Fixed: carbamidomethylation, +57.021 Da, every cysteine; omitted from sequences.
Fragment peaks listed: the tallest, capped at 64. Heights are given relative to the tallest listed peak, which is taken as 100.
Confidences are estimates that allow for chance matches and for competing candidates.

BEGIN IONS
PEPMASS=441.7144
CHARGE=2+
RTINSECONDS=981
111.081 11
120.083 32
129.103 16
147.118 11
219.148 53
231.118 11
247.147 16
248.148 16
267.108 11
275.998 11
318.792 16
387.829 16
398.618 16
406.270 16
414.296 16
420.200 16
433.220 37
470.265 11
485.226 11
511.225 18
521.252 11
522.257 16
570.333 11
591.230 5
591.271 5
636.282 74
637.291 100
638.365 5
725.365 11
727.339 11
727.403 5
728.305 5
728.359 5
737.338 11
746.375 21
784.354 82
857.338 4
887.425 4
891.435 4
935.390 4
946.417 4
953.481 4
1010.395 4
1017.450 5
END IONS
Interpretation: VFDADTSK
Probability: 0.85
Elemental formula: C38H59N9O15; Calculated monoisotopic mass: 881.4131 Da; Precursor mass error: +1.3 ppm; Backbone bonds with an ion: 2 of 7; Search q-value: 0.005; Measured neutral mass: 881.414 Da
Annotation:
| m/z | ion |
|---|---|
| 636.282 | y6 |
| 219.148 | a2 |
| 120.083 | immonium F |
| 129.103 | y1-H2O |
| 247.147 | b2 |
| 521.252 | y5 |

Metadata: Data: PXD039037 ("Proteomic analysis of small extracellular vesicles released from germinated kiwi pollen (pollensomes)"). The sample was obtained from Actinidia chinensis. Conditions of this sample: material: extracellular vesicles from pollen; treatment: germinated pollen; medium: germination medium (10% sucrose, boric acid, calcium nitrate). Proteins were subjected to digestion with trypsin. Acquisition instrument: TripleTOF 6600.